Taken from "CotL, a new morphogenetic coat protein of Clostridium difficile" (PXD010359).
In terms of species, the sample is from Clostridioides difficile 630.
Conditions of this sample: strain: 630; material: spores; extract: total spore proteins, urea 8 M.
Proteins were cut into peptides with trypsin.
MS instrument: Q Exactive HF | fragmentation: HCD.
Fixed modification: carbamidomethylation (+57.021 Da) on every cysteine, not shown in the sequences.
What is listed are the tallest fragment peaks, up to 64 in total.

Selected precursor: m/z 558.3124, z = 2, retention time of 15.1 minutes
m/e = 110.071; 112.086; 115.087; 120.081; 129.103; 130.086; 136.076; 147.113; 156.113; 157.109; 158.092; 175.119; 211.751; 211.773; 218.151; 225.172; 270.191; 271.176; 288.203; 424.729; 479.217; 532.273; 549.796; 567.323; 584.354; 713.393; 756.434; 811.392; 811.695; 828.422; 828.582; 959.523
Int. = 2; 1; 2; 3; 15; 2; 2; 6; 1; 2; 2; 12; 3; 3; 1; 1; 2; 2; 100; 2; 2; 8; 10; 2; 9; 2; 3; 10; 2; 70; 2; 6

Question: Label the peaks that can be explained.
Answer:
| m/z | ion |
|---|---|
| 175.12 | y1 |
| 288.20 | y2 |
| 532.27 | y4 |
| 959.52 | y8 |
| 270.19 | b2 |
| 584.35 | b5 |
| 713.39 | b6 |
| 828.42 | b7 |
| 157.11 | y1-18 |
| 158.09 | y1-17 |
| 271.18 | y2-17 |
| 567.32 | b5-17 |
| 811.39 | b7-17 |
| 549.80 | p-17(2+) |
| 112.09 | R-17 immonium |

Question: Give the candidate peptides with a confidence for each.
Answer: RIAKDEDLR (prob. 0.99)

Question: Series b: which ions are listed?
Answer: b2, b5, b6 and b7.

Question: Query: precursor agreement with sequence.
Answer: The mass error is +0.7 ppm, as the calculated m/z is 558.3120.

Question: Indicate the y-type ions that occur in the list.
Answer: y1, y2, y4 and y8.